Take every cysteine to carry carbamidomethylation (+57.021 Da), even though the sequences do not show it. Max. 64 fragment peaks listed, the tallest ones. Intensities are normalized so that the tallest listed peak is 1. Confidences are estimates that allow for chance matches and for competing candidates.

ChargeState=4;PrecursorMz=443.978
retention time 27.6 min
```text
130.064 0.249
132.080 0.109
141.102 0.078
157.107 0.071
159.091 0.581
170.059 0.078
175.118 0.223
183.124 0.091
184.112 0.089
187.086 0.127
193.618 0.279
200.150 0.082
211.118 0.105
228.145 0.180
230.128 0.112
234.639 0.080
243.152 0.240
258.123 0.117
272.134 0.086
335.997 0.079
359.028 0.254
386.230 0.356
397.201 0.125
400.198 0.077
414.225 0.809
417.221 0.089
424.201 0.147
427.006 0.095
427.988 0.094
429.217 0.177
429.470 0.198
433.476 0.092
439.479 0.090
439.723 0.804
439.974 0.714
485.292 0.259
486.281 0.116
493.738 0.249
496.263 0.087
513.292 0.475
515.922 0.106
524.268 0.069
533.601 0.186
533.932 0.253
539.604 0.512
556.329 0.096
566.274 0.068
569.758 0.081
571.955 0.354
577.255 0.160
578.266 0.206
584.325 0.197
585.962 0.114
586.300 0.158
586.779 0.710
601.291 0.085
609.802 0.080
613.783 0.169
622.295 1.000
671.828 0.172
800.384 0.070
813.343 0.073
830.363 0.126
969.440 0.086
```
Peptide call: RAWVAWRNRCQNR
Probability correct: 0.99
PTMs: only the fixed ones
Elemental formula: C75H117N31O18S
Calculated mass: 1771.8914 Da
Explained intensity: 67%
Bonds covered: 9 of 12
Protein match: Lysozyme C (LYZ, P61626)
Species: Homo sapiens
Measured neutral mass: 1771.883 Da
Annotated peaks: y1 = 175.12, y3 = 417.22, y4 = 577.26, y6^2+ = 424.20, y8^3+ = 397.20, y11^3+ = 515.92, y12^3+ = 539.60, b2 = 228.15, b3 = 414.23, b4 = 513.29, b5 = 584.33, b12^3+ = 533.60, y1-H2O = 157.11, y2-NH3 = 272.13, y3-NH3 = 400.20, y6-NH3 = 830.36, y7-NH3^2+ = 493.74, y8-NH3^2+ = 586.78, y9-NH3^2+ = 622.30, y10-NH3^2+ = 671.83, y12-NH3^2+ = 800.38, b2-NH3 = 211.12, b4-NH3 = 496.26, a2 = 200.15, a3 = 386.23, p-H2O^4+ = 439.48, p-NH3^4+ = 439.72, int(AW-CO) = 230.13, int(AW) = 258.12, immonium W = 159.09, p-NH3^4+ iso1 = 439.97, b12^3+ iso1 = 533.93

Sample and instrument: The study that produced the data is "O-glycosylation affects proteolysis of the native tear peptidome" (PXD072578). The sample under study is from Homo sapiens. The sample: material: tear fluid; extract: endogenous peptides (10 kDa filtrate). No digest: the peptides were measured without adding a protease. MS2 spectra: HCD, acquired on Orbitrap Eclipse.